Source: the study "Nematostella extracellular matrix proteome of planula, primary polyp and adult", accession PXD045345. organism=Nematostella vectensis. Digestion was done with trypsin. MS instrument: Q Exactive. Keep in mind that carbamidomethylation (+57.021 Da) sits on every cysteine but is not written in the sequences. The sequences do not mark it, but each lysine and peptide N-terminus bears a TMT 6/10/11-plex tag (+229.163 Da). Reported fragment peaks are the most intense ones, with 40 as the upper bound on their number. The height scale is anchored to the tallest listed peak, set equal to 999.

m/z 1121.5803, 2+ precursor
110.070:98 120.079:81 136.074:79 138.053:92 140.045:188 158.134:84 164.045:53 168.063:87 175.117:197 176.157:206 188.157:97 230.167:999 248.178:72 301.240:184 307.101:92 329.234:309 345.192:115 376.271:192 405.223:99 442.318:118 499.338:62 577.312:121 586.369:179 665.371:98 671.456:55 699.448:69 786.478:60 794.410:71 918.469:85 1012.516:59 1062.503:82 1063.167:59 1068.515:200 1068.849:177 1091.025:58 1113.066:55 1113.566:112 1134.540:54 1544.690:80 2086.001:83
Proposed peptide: VIGSLSNSNEFAEAW(diox)K
How sure: highly likely, 90%
Modified residues: dioxidation on W15; Calculated mass: 2241.1683 Da; Precursor error: -9.9 ppm; Bond coverage: 10 of 15; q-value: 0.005; Observed mass: 2241.146 Da
Fragment matches: 230.167 -> whole tag | 329.234 -> b1 | 376.271 -> y1 | 301.240 -> a1 | 586.369 -> b4 | 577.312 -> y2-NH3 | 442.318 -> b2 | 1113.566 -> precursor-NH3++ isotope | 665.371 -> y3 | 120.079 -> F immonium | 794.410 -> y4 | 699.448 -> b5 | 499.338 -> b3 | 786.478 -> b6 | 1012.516 -> y6 | 1113.066 -> precursor-NH3++ | 671.456 -> a5